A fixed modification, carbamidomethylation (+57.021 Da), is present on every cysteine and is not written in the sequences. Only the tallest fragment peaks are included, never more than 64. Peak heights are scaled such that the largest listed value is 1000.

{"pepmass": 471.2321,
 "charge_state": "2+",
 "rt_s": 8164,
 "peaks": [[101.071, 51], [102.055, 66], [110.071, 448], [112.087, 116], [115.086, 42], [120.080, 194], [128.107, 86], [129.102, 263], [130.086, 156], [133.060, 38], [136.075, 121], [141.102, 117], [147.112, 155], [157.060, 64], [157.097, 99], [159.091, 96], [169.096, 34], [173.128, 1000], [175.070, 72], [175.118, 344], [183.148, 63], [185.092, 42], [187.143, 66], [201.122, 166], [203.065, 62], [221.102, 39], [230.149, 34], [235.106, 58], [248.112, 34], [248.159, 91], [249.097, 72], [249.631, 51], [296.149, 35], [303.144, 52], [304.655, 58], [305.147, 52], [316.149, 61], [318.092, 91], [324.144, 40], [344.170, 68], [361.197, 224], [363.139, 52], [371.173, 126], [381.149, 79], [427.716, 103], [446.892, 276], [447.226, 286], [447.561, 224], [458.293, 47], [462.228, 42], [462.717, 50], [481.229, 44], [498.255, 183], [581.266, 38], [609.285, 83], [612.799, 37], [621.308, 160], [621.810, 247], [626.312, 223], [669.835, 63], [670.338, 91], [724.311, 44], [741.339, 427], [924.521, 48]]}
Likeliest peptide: SLDQHWR
P(correct): 99%
Modified residues: none; Mass error: -2.0 ppm
Identified fragments: 175.118 (y1 +R), 361.197 (y2 +W), 498.255 (y3 +H), 626.312 (y4 +Q), 741.339 (y5 +D), 371.173 (y5++), 427.716 (y6++ +L), 201.122 (b2 +SL), 316.149 (b3 +D), 581.266 (b5 +QH), 344.170 (y2-NH3), 481.229 (y3-NH3), 609.285 (y4-NH3), 305.147 (y4-NH3++), 724.311 (y5-NH3), 173.128 (a2), 462.228 (precursor-H2O++), 462.717 (precursor-NH3++), 296.149 (int(HW-CO)), 324.144 (int(HW)), 381.149 (int(DQH)), 101.071 (immonium Q), 110.071 (immonium H), 112.087 (immonium R-NH3), 159.091 (immonium W)

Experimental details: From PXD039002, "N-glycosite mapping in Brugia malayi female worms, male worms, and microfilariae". Species: Brugia malayi. The sample: material: whole worms; time: adult male; treatment: PNGase F deglycosylation in 18O water; extract: total tryptic peptides (no enrichment). Peptides were produced with trypsin as the protease. Instrument used: Q Exactive.